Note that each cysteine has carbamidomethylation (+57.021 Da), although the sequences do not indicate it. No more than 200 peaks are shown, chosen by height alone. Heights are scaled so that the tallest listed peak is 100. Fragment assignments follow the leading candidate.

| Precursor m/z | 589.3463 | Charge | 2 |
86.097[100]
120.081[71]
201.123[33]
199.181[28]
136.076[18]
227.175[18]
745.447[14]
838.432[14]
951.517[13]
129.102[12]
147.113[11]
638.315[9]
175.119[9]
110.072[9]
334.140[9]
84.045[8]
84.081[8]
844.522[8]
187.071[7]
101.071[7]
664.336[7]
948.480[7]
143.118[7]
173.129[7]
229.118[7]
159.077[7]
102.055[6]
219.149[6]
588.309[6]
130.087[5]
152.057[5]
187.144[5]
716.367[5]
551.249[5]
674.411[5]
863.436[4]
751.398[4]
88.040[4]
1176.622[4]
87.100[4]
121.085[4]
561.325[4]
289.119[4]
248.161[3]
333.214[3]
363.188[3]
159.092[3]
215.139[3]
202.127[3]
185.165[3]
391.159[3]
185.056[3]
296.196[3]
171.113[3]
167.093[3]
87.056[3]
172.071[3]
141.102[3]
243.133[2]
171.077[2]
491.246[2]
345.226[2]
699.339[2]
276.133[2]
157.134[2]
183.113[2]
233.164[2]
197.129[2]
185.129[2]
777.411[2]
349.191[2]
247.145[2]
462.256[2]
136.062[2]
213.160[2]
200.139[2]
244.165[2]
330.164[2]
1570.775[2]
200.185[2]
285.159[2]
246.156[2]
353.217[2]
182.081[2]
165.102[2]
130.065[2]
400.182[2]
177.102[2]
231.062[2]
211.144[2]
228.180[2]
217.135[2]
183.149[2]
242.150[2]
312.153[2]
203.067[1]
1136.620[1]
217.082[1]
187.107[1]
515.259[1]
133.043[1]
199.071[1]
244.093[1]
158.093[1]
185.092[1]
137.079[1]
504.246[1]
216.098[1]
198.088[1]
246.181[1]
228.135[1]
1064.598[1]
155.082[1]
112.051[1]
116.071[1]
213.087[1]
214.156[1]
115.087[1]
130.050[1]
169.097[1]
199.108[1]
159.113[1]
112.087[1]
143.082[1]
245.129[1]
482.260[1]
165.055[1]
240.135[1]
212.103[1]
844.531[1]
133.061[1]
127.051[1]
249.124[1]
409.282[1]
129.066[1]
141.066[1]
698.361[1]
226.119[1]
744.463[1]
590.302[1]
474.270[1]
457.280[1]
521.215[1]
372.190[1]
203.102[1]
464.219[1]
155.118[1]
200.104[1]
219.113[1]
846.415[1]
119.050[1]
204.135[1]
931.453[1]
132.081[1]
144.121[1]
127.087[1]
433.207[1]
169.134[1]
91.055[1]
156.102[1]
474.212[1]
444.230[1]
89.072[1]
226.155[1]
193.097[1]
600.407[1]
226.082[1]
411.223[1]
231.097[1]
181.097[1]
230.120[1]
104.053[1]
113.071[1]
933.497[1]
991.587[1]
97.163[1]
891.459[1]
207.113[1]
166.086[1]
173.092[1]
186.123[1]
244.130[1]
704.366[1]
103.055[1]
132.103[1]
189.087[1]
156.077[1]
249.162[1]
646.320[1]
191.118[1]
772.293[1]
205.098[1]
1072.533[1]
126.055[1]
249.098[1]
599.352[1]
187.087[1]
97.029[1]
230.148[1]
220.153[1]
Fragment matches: 84.045 (immonium Q-NH3); 84.081 (immonium K-NH3); 86.097 (immonium L/I); 87.100 (immonium L/I isotope); 88.040 (immonium D); 101.071 (immonium Q); 120.081 (immonium F); 121.085 (immonium F isotope); 129.102 (y1-H2O+); 130.087 (y1-NH3+); 147.113 (y1+); 173.129 (int(LS-CO)); 183.113 (int(LS-H2O)); 189.087 (int(DT-CO)); 199.071 (int(DT-H2O)); 199.181 (a2+); 200.185 (a2+ isotope); 201.123 (int(LS)); 202.127 (int(LS) isotope); 216.098 (int(QD-CO)); 217.082 (int(DT)); 227.175 (b2+); 228.180 (b2+ isotope); 230.148 (y2-H2O+); 244.093 (int(QD)); 248.161 (y2+); 249.162 (y2+ isotope); 276.133 (int(FQ)); 363.188 (y3+); 391.159 (int(FQD)); 409.282 (b4-H2O+); 491.246 (y4+); 504.246 (int(IFQD)); 638.315 (y5+); 751.398 (y6+); 838.432 (y7+); 933.497 (y8-H2O+); 951.517 (y8+); 1064.598 (y9+)
Candidate peptides:
* LLLSIFQDTK (99%)
Chemical formula: C55H92N12O16
Theoretical neutral mass: 1176.6754 Da
Share of listed intensity explained: 54%
Protein match: ERO1-like protein beta (Ero1b, Q8R2E9)
Position in protein: 342-351
Order not shown by the fragments: none

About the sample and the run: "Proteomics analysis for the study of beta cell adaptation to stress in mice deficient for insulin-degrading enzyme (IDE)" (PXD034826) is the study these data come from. Species of origin: Mus musculus. Conditions of this sample: strain: NOD; material: pancreatic islets. Digestion protease: trypsin. The mass spectrometer used for acquisition was timsTOF. Where isotope peaks gave a fragment's charge, it was converted to its singly charged m/z.